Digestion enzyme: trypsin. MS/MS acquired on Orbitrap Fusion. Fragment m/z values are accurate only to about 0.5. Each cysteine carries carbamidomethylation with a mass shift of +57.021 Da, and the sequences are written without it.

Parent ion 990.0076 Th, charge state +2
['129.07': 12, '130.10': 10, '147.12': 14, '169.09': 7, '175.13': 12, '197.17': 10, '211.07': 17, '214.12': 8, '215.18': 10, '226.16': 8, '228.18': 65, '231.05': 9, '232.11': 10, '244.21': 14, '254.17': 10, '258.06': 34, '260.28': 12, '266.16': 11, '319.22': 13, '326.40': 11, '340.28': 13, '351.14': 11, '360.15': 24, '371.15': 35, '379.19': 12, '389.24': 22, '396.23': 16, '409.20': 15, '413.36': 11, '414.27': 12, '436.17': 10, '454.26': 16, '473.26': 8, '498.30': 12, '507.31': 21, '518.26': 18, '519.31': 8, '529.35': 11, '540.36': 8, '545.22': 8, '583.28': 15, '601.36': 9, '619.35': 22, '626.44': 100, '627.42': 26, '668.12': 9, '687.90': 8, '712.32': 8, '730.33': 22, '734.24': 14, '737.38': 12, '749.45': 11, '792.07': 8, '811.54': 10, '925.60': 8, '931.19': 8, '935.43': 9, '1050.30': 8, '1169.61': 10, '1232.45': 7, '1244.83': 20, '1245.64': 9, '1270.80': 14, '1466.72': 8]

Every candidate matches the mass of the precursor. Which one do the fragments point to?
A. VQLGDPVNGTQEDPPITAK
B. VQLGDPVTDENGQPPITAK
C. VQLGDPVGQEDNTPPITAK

The peptide is VQLGDPVTDENGQPPITAK (B).

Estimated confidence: 99%
Fragment assignments:
y1-H2O	129.07
y1	147.12
b2-NH3	211.07
b2	228.18
y3	319.22
y4-H2O	414.27
y5	529.35
y6	626.44
y6 M+1	627.42
y7-NH3	737.38
y8	811.54
y11	1169.61
y12	1270.80
y14	1466.72